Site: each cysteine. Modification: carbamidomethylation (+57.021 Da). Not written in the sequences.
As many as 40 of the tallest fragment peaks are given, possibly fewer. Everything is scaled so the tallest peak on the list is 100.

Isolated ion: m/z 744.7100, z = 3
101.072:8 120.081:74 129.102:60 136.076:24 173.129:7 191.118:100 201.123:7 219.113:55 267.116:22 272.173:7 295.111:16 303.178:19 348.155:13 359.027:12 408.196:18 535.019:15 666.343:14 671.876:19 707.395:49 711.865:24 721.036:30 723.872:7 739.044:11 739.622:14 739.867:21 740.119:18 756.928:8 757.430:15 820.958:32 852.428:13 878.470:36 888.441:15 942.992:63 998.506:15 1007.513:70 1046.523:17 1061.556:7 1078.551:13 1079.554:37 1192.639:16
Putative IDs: {"AFEEDQVAGRLKEDVLEQR": "90%"}
Mods: none | Elemental formula: C95H154N28O34 | Calculated mass: 2231.1182 Da | Error: -4.5 ppm | Intensity explained: 60% | Bonds covered: 10 of 18 | Residues whose order the peaks leave open: G9-K12, E13-E17, Q18-R19
Fragment ions: 303.18 [y2], 888.44 [y7], 671.88 [y11++], 707.40 [y12++], 756.93 [y13++], 820.96 [y14++], 878.47 [y15++], 942.99 [y16++], 1007.51 [y17++], 721.04 [y18+++], 219.11 [b2], 348.16 [b3], 998.51 [y17-H2O++], 191.12 [a2], 739.04 [prec-NH3+++], 101.07 [imm Q], 120.08 [imm F]

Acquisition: Sample origin: Homo sapiens. Sample conditions: strain: K562; material: nuclear fraction; extract: total protein; method: nanoLC-MS/MS Q Exactive Plus, data-dependent. The protease here was trypsin. The technique used to fragment the peptides was HCD.